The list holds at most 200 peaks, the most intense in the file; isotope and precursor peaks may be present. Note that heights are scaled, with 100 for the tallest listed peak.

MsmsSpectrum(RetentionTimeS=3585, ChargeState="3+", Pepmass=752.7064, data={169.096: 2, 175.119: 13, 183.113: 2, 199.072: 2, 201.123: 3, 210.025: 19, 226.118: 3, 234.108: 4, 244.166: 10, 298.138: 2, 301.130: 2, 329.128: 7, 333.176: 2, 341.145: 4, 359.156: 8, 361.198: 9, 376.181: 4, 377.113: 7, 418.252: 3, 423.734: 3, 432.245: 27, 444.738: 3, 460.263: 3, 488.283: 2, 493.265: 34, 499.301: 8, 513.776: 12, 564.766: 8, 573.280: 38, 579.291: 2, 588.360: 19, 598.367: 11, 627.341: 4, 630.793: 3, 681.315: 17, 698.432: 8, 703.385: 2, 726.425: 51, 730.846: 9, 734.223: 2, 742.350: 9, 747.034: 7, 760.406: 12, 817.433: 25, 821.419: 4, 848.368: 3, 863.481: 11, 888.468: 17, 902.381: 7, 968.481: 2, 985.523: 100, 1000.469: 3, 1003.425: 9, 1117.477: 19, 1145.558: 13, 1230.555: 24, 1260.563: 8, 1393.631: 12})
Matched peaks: 175.119 (y1 +R); 579.291 (y5); 742.350 (y6 +Y); 902.381 (y7 +C[Carbamidomethyl]); 1003.425 (y8 +T); 1117.477 (y9 +N); 1230.555 (y10 +L); 1393.631 (y11 +Y); 499.301 (b5); 598.367 (b6 +V); 726.425 (b7 +Q); 863.481 (b8 +H); 432.245 (b8^2); 513.776 (b9^2 +Y); 627.341 (b11^2 +LN); 423.734 (b8-NH3^2); 698.432 (a7); 747.034 (p-NH3^3)
Candidate peptides: {"RAATVVQHYLNTC[Carbamidomethyl]YGSPYR": 0.99}
Elemental formula: C99H150N30O29S | Precursor error: +3.0 ppm | Explained intensity: 36% | Bond coverage: 11 of 18 | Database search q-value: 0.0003 | Protein: Latexin (LXN, B5X2I6) | Location: 71-89 | Organism: Salmo salar | Neutral mass: 2255.097 Da | Order not shown by the fragments: R1-V5, G15-Y18

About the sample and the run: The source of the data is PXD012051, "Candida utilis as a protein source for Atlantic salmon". Sample: Salmo salar. The enzyme used for digestion was trypsin. The data come from Q Exactive.